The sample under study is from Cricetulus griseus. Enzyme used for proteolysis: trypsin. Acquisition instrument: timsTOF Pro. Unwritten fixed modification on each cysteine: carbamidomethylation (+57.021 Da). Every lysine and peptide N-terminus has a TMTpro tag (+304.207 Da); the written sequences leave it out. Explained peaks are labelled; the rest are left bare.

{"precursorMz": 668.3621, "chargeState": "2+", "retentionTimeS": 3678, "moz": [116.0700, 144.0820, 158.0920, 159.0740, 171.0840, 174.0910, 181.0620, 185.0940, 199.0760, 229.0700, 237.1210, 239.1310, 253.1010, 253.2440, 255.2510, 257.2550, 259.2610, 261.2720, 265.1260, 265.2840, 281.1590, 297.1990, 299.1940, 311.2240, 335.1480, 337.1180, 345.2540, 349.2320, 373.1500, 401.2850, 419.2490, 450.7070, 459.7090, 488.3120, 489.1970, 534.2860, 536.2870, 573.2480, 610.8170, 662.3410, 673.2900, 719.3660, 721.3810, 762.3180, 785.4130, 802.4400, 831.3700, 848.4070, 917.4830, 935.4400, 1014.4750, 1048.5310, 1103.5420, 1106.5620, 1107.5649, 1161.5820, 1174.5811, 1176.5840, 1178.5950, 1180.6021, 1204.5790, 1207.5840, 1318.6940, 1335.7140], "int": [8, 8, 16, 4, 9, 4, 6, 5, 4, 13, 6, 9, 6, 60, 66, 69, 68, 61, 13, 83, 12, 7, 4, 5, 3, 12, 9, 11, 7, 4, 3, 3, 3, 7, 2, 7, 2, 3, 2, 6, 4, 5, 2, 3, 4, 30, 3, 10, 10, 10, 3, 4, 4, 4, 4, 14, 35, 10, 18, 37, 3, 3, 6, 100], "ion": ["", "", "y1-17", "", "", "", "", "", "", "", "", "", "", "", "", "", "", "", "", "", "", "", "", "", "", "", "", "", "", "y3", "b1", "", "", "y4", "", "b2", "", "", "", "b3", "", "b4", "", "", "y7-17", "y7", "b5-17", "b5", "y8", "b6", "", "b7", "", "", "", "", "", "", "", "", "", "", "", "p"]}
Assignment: NDQGESLIR [90%]
Elemental formula: C49[13C]7H95N15[15N]2O20 | Intensity explained: 23% | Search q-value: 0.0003 | Observed mass: 1334.710 Da | Order taken from the database: I8-R9